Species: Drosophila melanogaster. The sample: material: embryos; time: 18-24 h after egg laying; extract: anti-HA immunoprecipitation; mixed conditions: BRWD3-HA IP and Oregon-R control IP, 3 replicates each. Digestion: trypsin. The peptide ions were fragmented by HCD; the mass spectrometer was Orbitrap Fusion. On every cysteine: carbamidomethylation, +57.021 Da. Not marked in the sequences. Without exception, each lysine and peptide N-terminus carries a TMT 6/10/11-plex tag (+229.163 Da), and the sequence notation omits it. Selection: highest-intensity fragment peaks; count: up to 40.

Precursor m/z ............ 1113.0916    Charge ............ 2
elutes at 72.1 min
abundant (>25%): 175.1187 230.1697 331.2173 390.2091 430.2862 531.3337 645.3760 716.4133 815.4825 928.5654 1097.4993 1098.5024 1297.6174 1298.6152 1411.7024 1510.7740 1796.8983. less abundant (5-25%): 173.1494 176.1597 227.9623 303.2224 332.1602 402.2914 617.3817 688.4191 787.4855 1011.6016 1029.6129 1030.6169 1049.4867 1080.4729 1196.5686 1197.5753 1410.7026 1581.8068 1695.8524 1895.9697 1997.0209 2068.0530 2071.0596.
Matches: {"TVTNAVITVPAYFNDSQR": "firm"}
Mods: only the fixed ones
Error: -0.2 ppm
Intensity explained: 80%
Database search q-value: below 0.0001
Source protein: Heat shock 70 kDa protein cognate 4 (Hsc70-4, P11147)
Order taken from the database: P10-D15, S16-Q17
Labelled peaks: 716.4133 = b5; 390.2091 = y3; 331.2173 = b1; 230.1697 = tag ion; 815.4825 = b6; 645.3760 = b4; 1098.5024 = y9 iso1; 1097.4993 = y9; 175.1187 = y1; 430.2862 = b2; 1298.6152 = y11 iso1; 928.5654 = b7; 1297.6174 = y11; 531.3337 = b3; 1410.7026 = y12; 402.2914 = a2; 688.4191 = a5; 1011.6016 = b8-H2O; 1197.5753 = y10 iso1; 303.2224 = a1; 1030.6169 = b8 iso1; 1080.4729 = y9-NH3; 1029.6129 = b8; 1196.5686 = y10; 787.4855 = a6; 332.1602 = int PAY; 617.3817 = a4